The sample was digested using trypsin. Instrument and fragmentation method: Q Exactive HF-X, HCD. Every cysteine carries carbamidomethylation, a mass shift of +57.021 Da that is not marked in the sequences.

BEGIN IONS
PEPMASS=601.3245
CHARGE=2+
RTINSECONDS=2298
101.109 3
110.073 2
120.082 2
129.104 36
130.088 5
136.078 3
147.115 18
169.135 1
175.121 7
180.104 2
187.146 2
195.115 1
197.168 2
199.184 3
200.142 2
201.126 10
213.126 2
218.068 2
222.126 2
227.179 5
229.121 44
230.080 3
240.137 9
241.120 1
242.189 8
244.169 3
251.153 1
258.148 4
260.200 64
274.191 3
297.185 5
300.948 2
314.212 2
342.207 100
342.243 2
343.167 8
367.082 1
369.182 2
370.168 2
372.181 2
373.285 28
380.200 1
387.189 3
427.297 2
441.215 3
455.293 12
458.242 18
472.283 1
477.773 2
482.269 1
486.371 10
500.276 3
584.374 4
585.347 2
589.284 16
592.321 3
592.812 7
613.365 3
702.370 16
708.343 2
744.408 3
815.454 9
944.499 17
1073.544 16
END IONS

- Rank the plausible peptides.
  KEELLMPGER
Assignment confidence: 0.99

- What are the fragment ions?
  175.121 [y1+ +R], 458.242 [y4+ +PGE], 589.284 [y5+ +M], 702.370 [y6+ +L], 815.454 [y7+ +L], 944.499 [y8+ +E], 1073.544 [y9+ +E], 258.148 [b2+ +KE], 387.189 [b3+ +E], 500.276 [b4+ +L], 613.365 [b5+ +L], 744.408 [b6+ +M], 441.215 [y4-NH3+], 240.137 [b2-H2O+], 241.120 [b2-NH3+], 369.182 [b3-H2O+], 370.168 [b3-NH3+], 482.269 [b4-H2O+], 101.109 [a1+], 472.283 [a4+], 592.321 [precursor-H2O++], 592.812 [precursor-NH3++], 372.181 [int. EEL]

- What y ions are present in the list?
  y1, y4, y5, y6, y7, y8 and y9.

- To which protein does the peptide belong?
  Transcription termination factor Rho (rho, A0AAW9JQD7, Carnobacterium maltaromaticum), residues 367 to 376.

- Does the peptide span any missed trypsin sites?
  The number of missed sites is 1: after K1.